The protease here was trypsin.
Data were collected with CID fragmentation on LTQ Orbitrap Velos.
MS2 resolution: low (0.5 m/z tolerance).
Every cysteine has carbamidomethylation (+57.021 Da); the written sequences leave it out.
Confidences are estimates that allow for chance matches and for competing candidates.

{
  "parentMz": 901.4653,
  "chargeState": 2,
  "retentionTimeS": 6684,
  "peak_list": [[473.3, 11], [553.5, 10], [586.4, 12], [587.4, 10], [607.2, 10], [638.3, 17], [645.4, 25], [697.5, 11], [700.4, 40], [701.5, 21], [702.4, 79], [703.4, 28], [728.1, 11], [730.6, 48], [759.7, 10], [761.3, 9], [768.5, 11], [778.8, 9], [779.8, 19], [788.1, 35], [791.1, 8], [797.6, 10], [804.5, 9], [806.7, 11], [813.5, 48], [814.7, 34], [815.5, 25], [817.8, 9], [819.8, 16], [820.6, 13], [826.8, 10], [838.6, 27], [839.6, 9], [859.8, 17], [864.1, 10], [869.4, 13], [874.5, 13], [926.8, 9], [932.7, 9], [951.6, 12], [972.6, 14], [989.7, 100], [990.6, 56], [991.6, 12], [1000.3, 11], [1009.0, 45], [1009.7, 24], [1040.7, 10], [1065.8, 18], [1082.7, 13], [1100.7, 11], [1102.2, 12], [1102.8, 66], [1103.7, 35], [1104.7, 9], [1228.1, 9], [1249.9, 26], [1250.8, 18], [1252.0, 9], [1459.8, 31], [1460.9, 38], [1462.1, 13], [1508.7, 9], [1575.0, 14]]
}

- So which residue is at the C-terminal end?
  It is lysine (K).

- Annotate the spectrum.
  645.4 [y5], 702.4 [y6 +G], 815.5 [y7 +I], 989.7 [y9 +SS], 1102.8 [y10 +L], 1249.9 [y11 +F], 1459.8 [y13 +PL], 730.6 [y13^2], 1575.0 [y14 +D], 788.1 [y14^2], 553.5 [b5], 700.4 [b6 +F], 813.5 [b7 +L], 1100.7 [b10 +SSI], 1508.7 [b14], 797.6 [y7-H2O], 972.6 [y9-NH3], 1082.7 [b10-H2O], 701.5 [b6 isotope], 703.4 [y6 isotope], 990.6 [y9 isotope], 1103.7 [y10 isotope], 1250.8 [y11 isotope]

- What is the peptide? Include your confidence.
  1. NIDPLFLSSIGFM(ox)GFK, 99%

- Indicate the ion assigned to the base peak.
  At m/z 989.7: y9, corresponding to the last 9 residues (SSIGFMGFK), charge 1+.